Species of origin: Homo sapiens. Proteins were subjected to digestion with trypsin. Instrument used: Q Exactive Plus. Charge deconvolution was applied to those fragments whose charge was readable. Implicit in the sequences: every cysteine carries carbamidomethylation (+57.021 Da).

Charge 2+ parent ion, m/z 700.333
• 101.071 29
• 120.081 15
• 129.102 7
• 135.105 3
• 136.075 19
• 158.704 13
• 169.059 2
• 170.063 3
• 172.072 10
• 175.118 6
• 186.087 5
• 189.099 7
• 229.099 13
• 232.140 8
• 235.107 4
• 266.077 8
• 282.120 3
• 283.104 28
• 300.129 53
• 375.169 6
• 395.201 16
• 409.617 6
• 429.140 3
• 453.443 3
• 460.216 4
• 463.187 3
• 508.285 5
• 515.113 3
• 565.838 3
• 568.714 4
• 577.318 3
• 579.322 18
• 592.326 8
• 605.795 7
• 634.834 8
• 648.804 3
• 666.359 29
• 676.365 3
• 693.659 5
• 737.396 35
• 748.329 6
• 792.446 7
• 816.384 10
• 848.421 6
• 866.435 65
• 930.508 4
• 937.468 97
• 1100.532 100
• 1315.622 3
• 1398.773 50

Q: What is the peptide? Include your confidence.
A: NGQYAEASALYGR 99%

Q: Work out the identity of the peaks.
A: y1 (175.118), y2 (232.140), y3 (395.201), y4 (508.285), y5 (579.322), y6 (666.359), y7 (737.396), y8 (866.435), y9 (937.468), y10 (1100.532), b2 (172.072), b3 (300.129), b4 (463.187), y8-H2O (848.421), y11-H2O²⁺ (605.795), b3-H2O (282.120), b3-NH3 (283.104), internal GQ (186.087), internal YA (235.107), immonium Q (101.071), immonium Y (136.075)

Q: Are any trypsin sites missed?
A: Zero.

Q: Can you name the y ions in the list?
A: y1, y2, y3, y4, y5, y6, y7, y8, y9 and y10.

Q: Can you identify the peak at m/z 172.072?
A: m/z 172.072: b2, the first 2 residues (NG), charge 1+.